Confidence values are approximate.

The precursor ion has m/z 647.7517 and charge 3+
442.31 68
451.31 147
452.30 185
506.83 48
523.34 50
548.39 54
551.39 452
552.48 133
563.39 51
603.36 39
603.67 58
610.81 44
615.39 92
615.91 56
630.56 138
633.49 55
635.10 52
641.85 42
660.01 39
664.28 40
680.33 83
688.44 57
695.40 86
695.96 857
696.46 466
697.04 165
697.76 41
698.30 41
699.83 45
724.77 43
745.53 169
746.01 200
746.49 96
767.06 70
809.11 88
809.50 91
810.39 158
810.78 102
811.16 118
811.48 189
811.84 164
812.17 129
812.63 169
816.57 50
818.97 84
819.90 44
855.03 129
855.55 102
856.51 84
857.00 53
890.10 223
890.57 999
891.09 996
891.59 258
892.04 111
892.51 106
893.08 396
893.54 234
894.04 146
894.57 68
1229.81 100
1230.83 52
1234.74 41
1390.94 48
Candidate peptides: {"(tmtpro)-FVPPALEK(tmtpro)K(tmtpro)": "99%"}
Mods: a TMTpro tag on the N-terminus, a TMTpro tag on K8 and a TMTpro tag on K9 | Precursor error: +2.7 ppm | Intensity explained: 25% | Cleavages seen: 6 of 8 | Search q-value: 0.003 | Order not shown by the fragments: P3-A5
Ions assigned: {"442.31": "y2++", "451.31": "y1", "452.30": "b1", "506.83": "y3++", "523.34": "a2", "551.39": "b2", "552.48": "b2 iso1", "563.39": "y4++", "630.56": "b3-H2O", "641.85": "precursor-H2O+++", "695.96": "y7++", "745.53": "b4 or y8++", "816.57": "b5", "1390.94": "y7"}

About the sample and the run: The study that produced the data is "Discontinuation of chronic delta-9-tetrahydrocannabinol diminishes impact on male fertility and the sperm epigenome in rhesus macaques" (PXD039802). The material is from Macaca mulatta. Experimental condition: run type: fraction series; material: seminal fluid; mixed conditions: pre-THC, moderate THC, heavy THC and post-discontinuation samples plus pooled reference. The peptides result from digestion with trypsin. Analysis was carried out on Orbitrap Fusion. Fragments were measured at unit resolution, so match them within 0.5 m/z.